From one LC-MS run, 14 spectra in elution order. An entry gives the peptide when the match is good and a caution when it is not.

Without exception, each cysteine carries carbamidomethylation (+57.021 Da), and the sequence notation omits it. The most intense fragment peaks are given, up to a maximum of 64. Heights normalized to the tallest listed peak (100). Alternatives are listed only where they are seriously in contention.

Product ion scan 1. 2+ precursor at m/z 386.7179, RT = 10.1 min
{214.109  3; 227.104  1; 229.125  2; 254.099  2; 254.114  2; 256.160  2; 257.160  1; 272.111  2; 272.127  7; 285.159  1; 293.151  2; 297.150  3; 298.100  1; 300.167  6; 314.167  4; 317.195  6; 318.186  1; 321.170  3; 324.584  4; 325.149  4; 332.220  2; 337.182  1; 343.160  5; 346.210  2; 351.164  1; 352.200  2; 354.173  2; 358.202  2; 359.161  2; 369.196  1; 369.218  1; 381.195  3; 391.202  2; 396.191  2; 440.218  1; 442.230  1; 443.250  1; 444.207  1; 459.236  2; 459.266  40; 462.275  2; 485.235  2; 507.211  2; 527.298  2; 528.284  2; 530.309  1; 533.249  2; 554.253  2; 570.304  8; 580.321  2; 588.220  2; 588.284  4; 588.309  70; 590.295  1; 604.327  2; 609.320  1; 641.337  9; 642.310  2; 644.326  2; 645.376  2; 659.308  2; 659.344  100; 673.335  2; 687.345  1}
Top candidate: IAEAAAAR
Confidence: 0.95
Formula: C32H57N11O11
Cleavages seen: 4 of 7
Residues whose order the peaks leave open: A6-R8
Marked peaks:
m/z 229.13: y2-NH3
m/z 300.17: y3-NH3
m/z 314.17: b3
m/z 317.20: y3
m/z 321.17: y7-H2O++
m/z 343.16: internal AEAA
m/z 459.27: y5
m/z 570.30: y6-H2O
m/z 588.31: y6
m/z 641.34: y7-H2O
m/z 642.31: y7-NH3
m/z 659.34: y7

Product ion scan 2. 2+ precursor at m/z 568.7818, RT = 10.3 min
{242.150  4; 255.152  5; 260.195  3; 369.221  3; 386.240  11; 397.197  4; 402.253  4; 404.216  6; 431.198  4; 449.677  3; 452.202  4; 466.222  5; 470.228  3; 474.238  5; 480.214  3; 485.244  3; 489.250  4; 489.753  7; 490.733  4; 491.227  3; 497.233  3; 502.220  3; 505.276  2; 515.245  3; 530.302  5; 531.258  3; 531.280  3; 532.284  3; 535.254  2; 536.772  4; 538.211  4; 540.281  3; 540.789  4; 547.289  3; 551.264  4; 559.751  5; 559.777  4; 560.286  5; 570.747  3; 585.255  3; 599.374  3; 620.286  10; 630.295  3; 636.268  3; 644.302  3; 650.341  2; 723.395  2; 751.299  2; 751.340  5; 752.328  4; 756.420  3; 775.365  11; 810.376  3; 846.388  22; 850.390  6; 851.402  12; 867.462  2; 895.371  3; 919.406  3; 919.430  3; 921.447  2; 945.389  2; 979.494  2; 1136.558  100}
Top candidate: GTKVMSEADAK
Confidence: 0.99
Formula: C46H81N13O18S
Cleavages seen: 7 of 10
Residues whose order the peaks leave open: S6-E7, A8-D9, A10-K11
Marked peaks:
m/z 369.22: b4-NH3
m/z 386.24: b4
m/z 404.22: y4
m/z 489.75: y9++
m/z 515.25: y5-H2O
m/z 531.28: y10-H2O++
m/z 540.28: y10++
m/z 559.78: prec-H2O++
m/z 620.29: y6
m/z 751.34: y7
m/z 850.39: y8
m/z 919.43: b9

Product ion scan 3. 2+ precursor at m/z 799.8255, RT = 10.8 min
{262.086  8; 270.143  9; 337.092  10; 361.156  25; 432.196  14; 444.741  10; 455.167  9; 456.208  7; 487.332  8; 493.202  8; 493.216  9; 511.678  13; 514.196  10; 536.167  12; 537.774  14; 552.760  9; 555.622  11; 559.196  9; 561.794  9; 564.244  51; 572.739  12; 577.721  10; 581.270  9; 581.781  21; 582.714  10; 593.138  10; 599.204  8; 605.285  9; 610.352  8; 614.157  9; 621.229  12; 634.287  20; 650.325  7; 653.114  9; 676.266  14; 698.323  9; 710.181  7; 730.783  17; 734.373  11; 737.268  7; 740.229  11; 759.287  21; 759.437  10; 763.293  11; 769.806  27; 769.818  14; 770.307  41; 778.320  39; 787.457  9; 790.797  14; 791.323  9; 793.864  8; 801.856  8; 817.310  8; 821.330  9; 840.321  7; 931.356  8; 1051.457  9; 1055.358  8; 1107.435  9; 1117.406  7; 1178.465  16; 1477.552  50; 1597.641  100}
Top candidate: NM(ox)SM(ox)ESLYEYGSR
Confidence: 0.60
Marked peaks:
m/z 262.09: b2
m/z 791.32: prec-NH3++
m/z 1117.41: b9

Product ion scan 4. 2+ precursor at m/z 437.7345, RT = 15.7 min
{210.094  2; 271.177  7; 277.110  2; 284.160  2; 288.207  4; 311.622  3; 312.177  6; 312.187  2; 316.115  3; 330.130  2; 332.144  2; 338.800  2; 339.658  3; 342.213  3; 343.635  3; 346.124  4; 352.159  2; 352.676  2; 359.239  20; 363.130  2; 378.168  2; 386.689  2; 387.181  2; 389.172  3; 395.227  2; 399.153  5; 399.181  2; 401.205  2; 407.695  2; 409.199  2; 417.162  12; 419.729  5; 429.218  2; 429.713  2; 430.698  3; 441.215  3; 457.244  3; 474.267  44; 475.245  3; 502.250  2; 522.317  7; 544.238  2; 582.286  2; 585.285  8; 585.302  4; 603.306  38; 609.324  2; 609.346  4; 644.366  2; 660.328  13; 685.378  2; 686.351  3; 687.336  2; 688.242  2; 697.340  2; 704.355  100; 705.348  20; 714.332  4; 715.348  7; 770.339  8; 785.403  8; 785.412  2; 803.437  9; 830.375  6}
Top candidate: AVTEDAIR
Confidence: 0.99
Formula: C36H63N11O14
Cleavages seen: 6 of 7
Residues whose order the peaks leave open: I7-R8
Marked peaks:
m/z 271.18: y2-NH3
m/z 288.21: y2
m/z 316.12: internal EDA
m/z 342.21: y3-NH3
m/z 346.12: internal TED
m/z 352.68: y6++
m/z 359.24: y3
m/z 401.21: b4
m/z 417.16: internal TEDA
m/z 429.22: prec-NH3++
m/z 457.24: y4-NH3
m/z 474.27: y4
m/z 585.30: y5-H2O
m/z 603.31: y5
m/z 686.35: y6-H2O
m/z 687.34: y6-NH3
m/z 704.36: y6
m/z 785.41: y7-H2O
m/z 803.44: y7

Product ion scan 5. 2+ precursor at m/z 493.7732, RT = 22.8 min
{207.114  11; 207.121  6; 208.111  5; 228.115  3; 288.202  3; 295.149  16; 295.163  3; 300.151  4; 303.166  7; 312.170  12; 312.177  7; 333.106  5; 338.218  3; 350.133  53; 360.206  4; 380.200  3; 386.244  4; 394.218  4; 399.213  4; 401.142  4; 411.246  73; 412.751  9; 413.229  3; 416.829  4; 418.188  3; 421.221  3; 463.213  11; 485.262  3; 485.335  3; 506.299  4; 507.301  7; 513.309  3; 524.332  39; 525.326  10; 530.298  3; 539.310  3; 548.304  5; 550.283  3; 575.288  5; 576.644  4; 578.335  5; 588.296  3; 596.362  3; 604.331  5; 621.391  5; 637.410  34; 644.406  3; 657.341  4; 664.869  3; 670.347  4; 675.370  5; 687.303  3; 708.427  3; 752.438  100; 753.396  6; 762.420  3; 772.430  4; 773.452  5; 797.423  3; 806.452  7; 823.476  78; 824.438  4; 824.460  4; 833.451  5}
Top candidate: YADLIVHR
Confidence: 0.99
Formula: C45H71N13O12
Cleavages seen: 6 of 7
Residues whose order the peaks leave open: H7-R8
Marked peaks:
m/z 207.11: a2
m/z 295.15: y2-NH3
m/z 312.18: y2
m/z 350.13: b3
m/z 394.22: y3-NH3
m/z 411.25: y3
m/z 463.21: b4
m/z 485.26: prec-NH3++
m/z 507.30: y4-NH3
m/z 524.33: y4
m/z 637.41: y5
m/z 675.37: b6
m/z 752.44: y6
m/z 806.45: y7-NH3
m/z 823.48: y7

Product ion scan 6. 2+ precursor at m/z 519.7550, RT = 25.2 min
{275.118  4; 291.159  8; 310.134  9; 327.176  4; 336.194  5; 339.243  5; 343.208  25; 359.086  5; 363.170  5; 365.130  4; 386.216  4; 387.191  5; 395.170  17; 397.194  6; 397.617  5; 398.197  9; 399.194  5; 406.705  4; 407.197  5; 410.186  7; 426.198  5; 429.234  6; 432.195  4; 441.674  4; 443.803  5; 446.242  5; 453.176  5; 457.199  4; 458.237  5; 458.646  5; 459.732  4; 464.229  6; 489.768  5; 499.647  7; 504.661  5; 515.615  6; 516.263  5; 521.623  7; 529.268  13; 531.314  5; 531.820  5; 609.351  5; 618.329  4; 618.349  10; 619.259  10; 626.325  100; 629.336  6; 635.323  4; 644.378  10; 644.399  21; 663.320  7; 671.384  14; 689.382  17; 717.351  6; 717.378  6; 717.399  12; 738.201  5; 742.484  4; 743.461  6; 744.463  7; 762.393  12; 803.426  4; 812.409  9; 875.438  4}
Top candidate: EPWPADPAR
Confidence: 0.99
Formula: C47H67N13O14
Cleavages seen: 5 of 8
Residues whose order the peaks leave open: E1-P2, P7-R9
Marked peaks:
m/z 343.21: y3
m/z 395.17: b3-H2O
m/z 398.20: y7-NH3++
m/z 406.71: y7++
m/z 458.24: y4
m/z 529.27: y5
m/z 626.33: y6
m/z 812.41: y7

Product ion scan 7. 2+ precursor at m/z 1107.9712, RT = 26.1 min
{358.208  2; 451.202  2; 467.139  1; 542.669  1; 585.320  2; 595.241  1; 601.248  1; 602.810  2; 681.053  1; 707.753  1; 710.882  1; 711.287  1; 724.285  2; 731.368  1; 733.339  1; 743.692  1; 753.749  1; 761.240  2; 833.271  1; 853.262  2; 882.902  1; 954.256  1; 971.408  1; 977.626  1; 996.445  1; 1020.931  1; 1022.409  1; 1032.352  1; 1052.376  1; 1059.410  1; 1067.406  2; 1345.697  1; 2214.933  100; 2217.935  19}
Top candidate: (pyro)-QCHSNTCPVGVCTQDEALR
Confidence: 0.60
Marked peaks:
m/z 731.37: y6
m/z 853.26: b7-H2O
m/z 1020.93: b18++
m/z 1067.41: b9
m/z 2214.93: prec

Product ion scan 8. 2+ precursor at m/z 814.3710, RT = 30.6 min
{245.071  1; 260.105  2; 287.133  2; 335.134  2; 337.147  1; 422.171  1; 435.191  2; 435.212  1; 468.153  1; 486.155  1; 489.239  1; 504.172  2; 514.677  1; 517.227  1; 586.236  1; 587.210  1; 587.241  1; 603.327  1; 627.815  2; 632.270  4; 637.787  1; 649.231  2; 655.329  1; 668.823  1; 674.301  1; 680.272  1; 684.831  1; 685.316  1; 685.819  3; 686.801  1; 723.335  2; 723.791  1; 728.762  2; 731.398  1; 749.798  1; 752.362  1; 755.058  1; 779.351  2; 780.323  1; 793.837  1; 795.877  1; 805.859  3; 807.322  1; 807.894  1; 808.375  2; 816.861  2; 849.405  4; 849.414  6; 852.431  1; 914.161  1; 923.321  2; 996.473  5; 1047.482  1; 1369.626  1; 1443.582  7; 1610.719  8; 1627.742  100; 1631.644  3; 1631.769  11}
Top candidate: CVDEKFPTEAFER
Confidence: 0.90
Formula: C71H106N18O24S
Cleavages seen: 5 of 12
Residues whose order the peaks leave open: C1-V2, D3-E4, T8-R13
Marked peaks:
m/z 260.11: b2
m/z 287.13: y2-NH3
m/z 504.17: b4
m/z 632.27: b5
m/z 684.83: y11++
m/z 752.36: y6
m/z 779.35: b6
m/z 805.86: prec-NH3++
m/z 849.41: y7
m/z 996.47: y8
m/z 1627.74: prec

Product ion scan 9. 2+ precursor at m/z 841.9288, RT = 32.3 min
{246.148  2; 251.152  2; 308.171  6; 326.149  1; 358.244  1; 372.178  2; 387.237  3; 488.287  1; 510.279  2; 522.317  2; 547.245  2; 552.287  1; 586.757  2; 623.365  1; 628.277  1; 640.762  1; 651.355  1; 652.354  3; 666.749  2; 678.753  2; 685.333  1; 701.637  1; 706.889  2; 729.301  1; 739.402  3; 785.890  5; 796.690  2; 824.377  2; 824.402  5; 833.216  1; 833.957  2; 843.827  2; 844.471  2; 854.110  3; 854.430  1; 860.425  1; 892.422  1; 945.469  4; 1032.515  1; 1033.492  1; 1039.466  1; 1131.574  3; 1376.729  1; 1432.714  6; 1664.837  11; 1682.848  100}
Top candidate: LHGPFVSDGEVEAVAR
Confidence: 0.90
Formula: C74H115N21O24
Cleavages seen: 6 of 15
Residues whose order the peaks leave open: L1-H2, P4-F5, D8-E10, V11-R16
Marked peaks:
m/z 251.15: b2
m/z 308.17: b3
m/z 552.29: b5
m/z 623.37: a6
m/z 651.36: b6
m/z 892.42: b9-H2O
m/z 945.47: y9
m/z 1032.52: y10
m/z 1039.47: b10
m/z 1131.57: y11
m/z 1432.71: y14
m/z 1682.85: prec

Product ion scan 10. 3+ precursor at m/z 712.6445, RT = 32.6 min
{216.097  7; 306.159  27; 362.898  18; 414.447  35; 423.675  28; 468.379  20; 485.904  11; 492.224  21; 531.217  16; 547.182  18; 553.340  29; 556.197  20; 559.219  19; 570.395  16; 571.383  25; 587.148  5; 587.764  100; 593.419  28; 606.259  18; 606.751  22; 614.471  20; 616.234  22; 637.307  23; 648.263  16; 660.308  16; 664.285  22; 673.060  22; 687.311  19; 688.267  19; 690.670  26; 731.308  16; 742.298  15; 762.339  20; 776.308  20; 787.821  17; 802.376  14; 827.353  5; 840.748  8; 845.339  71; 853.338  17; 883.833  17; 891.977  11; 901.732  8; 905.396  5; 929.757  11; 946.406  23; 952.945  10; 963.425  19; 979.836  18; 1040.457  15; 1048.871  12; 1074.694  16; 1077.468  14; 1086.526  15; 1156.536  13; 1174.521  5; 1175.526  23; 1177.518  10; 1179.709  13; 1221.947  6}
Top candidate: FAGDENAASVPDQNDLDAMR
Confidence: 0.90
Formula: C87H134N26O35S
Cleavages seen: 7 of 19
Residues whose order the peaks leave open: F1-A8, Q13-L16, D17-A18, M19-R20
Marked peaks:
m/z 306.16: y2
m/z 492.22: y4
m/z 587.76: y10++
m/z 616.23: b6-H2O
m/z 637.31: y11++
m/z 688.27: b7-NH3
m/z 776.31: b8
m/z 845.34: b9-H2O
m/z 1077.47: y9
m/z 1174.52: b12

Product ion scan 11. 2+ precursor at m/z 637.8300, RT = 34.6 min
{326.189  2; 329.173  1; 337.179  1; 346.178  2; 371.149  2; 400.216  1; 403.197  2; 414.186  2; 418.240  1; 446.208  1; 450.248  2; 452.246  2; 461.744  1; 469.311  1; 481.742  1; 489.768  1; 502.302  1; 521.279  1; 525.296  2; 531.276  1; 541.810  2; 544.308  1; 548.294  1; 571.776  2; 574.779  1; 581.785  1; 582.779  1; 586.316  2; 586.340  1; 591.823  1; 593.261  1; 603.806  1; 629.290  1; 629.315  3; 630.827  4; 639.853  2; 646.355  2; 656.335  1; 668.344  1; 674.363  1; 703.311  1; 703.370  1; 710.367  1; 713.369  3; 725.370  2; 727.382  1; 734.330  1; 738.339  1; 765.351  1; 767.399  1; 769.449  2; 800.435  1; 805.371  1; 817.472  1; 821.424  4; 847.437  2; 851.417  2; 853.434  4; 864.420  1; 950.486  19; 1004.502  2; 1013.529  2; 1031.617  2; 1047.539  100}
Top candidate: LNPPQGFAFQR
Confidence: 0.90
Formula: C59H87N17O15
Cleavages seen: 7 of 10
Residues whose order the peaks leave open: L1-N2, F9-R11
Marked peaks:
m/z 450.25: y3
m/z 521.28: y4
m/z 668.34: y5
m/z 725.37: y6
m/z 853.43: y7
m/z 950.49: y8
m/z 1047.54: y9

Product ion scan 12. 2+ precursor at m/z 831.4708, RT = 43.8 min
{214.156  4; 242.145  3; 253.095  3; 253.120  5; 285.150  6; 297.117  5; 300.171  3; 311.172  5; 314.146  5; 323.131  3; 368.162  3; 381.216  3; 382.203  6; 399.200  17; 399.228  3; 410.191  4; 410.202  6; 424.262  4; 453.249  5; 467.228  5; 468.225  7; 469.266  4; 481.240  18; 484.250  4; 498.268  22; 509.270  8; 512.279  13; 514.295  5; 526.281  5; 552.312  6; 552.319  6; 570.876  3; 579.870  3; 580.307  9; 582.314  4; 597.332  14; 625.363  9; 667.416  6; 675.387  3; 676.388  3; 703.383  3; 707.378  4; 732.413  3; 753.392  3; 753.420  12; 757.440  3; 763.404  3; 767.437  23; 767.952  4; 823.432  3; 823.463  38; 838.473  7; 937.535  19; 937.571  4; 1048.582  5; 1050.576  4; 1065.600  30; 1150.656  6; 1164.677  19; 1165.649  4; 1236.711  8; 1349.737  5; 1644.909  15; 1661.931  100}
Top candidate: GAALNAVQIAQLLHDK
Confidence: 0.99
Formula: C73H124N22O22
Cleavages seen: 10 of 15
Residues whose order the peaks leave open: G1-A2, A3-L4, N5-A6, H14-K16
Marked peaks:
m/z 399.20: y3
m/z 410.20: b5-NH3
m/z 469.27: y8++
m/z 481.24: b6-NH3
m/z 498.27: b6
m/z 512.28: y4
m/z 580.31: b7-NH3
m/z 597.33: b7
m/z 625.36: y5
m/z 675.39: y12++
m/z 707.38: b8-H2O
m/z 753.42: y6
m/z 767.44: y14++
m/z 838.47: b9
m/z 937.54: y8
m/z 1048.58: y9-NH3
m/z 1065.60: y9
m/z 1150.66: b12
m/z 1164.68: y10
m/z 1349.74: y12
m/z 1661.93: prec

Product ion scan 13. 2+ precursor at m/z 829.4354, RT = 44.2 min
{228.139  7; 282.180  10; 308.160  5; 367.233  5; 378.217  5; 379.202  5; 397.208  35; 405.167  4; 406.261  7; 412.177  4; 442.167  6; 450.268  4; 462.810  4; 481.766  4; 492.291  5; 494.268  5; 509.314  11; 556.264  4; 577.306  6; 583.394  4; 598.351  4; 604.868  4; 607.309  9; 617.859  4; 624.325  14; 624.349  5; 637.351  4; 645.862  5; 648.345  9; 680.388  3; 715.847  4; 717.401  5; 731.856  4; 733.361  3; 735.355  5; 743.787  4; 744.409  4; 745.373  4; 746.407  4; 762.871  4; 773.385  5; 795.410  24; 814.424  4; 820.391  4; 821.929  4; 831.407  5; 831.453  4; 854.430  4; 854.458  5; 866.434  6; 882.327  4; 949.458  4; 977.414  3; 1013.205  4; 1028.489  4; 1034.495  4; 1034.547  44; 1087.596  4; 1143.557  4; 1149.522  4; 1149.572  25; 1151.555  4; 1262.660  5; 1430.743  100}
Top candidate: LNPALDPAAFAPAYAR
Confidence: 0.90
Formula: C77H116N20O21
Cleavages seen: 7 of 15
Residues whose order the peaks leave open: L1-N2, P3-A4, P7-A9, P12-R16
Marked peaks:
m/z 228.14: b2
m/z 282.18: internal PAL
m/z 308.16: b3-NH3
m/z 378.22: b4-H2O
m/z 379.20: b4-NH3
m/z 397.21: internal PALD
m/z 492.29: b5-NH3
m/z 509.31: b5
m/z 577.31: y5
m/z 607.31: b6-NH3
m/z 624.33: b6
m/z 648.35: y6
m/z 795.41: y7
m/z 1034.55: y10
m/z 1149.57: y11
m/z 1262.66: y12
m/z 1430.74: y14

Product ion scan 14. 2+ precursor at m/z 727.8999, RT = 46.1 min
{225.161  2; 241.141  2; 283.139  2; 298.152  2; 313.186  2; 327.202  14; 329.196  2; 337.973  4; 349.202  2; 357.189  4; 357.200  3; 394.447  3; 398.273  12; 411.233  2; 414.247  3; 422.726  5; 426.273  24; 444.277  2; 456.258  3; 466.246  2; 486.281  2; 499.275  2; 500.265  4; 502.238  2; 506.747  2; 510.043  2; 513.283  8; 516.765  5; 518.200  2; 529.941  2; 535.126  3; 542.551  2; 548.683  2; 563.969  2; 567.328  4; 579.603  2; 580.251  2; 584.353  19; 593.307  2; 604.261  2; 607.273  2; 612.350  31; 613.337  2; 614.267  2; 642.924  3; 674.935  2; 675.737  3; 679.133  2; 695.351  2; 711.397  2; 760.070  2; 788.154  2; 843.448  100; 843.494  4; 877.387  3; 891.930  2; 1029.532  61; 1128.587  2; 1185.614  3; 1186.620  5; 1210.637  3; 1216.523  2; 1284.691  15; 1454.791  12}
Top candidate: GIVGVWPCAAGVIR
Confidence: 0.90
Formula: C66H107N19O16S
Cleavages seen: 5 of 13
Residues whose order the peaks leave open: G1-I2, P7-R14
Marked peaks:
m/z 327.20: b4
m/z 398.27: a5
m/z 426.27: b5
m/z 506.75: y9-NH3++
m/z 584.35: a6
m/z 593.31: y11++
m/z 612.35: b6
m/z 843.45: y8
m/z 1029.53: y9
m/z 1128.59: y10
m/z 1185.61: y11
m/z 1186.62: y11 M+1
m/z 1284.69: y12
m/z 1454.79: prec

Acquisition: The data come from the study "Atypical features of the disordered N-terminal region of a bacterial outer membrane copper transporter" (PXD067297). The analysed material came from Caulobacter vibrioides NA1000. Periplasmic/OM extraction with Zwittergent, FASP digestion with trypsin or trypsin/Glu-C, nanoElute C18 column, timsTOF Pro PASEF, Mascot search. Protease: trypsin. The mass spectrometer was timsTOF Pro.